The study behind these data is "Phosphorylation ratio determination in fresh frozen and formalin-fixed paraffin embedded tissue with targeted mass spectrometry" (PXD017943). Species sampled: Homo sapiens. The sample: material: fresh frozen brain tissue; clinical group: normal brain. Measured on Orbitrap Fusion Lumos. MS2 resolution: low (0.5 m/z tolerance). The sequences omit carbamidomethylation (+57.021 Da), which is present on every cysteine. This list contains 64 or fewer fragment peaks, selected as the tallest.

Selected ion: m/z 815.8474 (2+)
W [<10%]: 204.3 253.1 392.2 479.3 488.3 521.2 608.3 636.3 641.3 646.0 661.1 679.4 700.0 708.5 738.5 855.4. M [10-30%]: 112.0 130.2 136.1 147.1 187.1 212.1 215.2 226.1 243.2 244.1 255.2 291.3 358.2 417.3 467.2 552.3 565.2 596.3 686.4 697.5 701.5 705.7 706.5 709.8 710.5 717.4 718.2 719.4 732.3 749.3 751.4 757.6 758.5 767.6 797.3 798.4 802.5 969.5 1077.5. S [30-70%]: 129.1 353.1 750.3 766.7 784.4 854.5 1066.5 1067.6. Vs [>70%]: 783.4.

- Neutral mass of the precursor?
  1629.680 Da, found by subtracting 1.00728 from the m/z and multiplying the difference by 2.

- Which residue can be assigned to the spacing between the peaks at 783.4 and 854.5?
  The two peaks differ by 71.1; this matches alanine (A), residue mass 71.0.

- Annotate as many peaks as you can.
  212.1: b3
215.2: y2-NH3
255.2: a4
392.2: y8++
417.3: y4
467.2: b6-H3PO4
488.3: y5
565.2: b6
679.4: b8-H3PO4
686.4: y7
710.5: y14++
738.5: y16-H3PO4++
749.3: a8
750.3: b9-H3PO4
751.4: b9-H3PO4 isotope
766.7: precursor-H3PO4++
783.4: y8
784.4: y8 isotope
854.5: y9
855.4: y9 isotope
969.5: y10
1066.5: y11
1067.6: y11 isotope

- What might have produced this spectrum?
  GGPAS[Phospho]DPDAPPTAGQGR
Conf.: 99%

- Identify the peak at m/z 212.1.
  The peak at m/z 212.1 belongs to b3, i.e. the first 3 residues (GGP), charge 1+.

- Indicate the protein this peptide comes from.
  Proline-rich protein 18 (PRR18, Q8N4B5), residues 189 to 205.

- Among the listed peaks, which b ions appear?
  b3 and b6.